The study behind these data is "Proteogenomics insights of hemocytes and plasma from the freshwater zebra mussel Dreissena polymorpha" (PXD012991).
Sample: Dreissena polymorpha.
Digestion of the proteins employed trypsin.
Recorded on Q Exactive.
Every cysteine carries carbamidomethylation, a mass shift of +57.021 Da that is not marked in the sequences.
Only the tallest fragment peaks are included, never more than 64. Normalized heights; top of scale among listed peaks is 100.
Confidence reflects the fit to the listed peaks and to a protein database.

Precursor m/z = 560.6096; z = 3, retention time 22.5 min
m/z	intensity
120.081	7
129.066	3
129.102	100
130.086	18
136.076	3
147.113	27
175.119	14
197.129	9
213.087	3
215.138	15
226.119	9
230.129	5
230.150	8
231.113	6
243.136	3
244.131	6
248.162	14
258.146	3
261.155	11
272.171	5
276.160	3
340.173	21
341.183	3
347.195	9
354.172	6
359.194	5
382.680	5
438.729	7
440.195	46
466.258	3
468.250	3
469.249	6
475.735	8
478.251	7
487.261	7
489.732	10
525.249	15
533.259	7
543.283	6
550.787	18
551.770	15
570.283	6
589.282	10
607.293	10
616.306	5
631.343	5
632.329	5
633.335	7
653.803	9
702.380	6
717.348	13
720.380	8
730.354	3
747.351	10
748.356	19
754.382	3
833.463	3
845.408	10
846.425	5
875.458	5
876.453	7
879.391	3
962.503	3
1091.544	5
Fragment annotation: y1-H2O 129.102, b7++ 440.195, y1 147.113, y1-NH3 130.086, b10-H2O++ 551.770, b9++ 525.249, y2 261.155, b11++ 589.282, b8++ 489.732, b12++ 653.803, y10-H2O++ 478.251, Imm-F 120.081, y2-NH3 244.131, b4 570.283, y5-NH3 543.283, y7 702.380, b5++ 354.172, y6 631.343, b6++ 382.680, b7 879.391, b2-H2O 276.160, y4-H2O++ 243.136
Suggested sequence: HREFHGDVAAGELNK
Match confidence: 0.90
Alternative assignments: -
Chemical formula: C72H110N24O23
Monoisotopic mass: 1678.8176 Da
Precursor mass error: -6.3 ppm
Explained intensity: 51%
Bond coverage: 10 of 14
Neutral mass: 1678.807 Da
Looks chimeric with: KTETKEEIIETETK, 3+, precursor 560.30. Ions: b2 230.150, y2 248.162, b3 359.194, y5 607.293, y6 720.380, y7 833.463, b7 846.425, y8 962.503, y9 1091.544